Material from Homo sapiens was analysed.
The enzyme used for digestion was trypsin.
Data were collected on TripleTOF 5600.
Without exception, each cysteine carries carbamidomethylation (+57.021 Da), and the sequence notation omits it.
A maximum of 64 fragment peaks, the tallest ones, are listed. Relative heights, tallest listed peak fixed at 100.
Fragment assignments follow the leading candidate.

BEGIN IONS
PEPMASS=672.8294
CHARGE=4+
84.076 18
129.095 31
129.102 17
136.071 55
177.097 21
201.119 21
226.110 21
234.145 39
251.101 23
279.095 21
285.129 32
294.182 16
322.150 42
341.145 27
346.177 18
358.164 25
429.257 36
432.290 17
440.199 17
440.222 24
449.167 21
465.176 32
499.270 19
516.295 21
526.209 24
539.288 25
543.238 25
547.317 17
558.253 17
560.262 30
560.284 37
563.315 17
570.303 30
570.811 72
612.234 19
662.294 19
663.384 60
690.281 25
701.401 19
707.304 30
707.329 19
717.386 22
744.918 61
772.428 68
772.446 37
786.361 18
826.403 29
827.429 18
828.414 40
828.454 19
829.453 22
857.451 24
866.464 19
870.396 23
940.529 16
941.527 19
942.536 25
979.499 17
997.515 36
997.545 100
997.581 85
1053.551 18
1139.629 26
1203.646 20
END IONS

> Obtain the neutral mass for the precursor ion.
Applying (m/z − 1.00728) × 4 yields 2687.288 Da.

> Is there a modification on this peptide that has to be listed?
No modifications to list.

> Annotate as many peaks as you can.
y2 234.145, y4 432.290, y5 547.317, y7 772.428, y9 997.545, y9^2 499.270, y10^2 563.315, y12^2 663.384, y13^2 744.918, y15^2 866.464, b3 465.176, b5 707.304, y15-18^2 857.451, b4-18 560.262, a2 322.150, internal DLE 358.164, internal PQDV 440.222, internal PQDVV 539.288

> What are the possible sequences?
WYDLEYSNEYSLKPQPQDVVSK [confident, 99%]

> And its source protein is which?
CCAAT/enhancer-binding protein zeta (CEBPZ, Q03701), residues 183 to 204.

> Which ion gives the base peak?
The signal at m/z 997.545 corresponds to y9, namely the last 9 residues (PQPQDVVSK), charge 1+.

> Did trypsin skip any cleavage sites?
Missed sites: 0.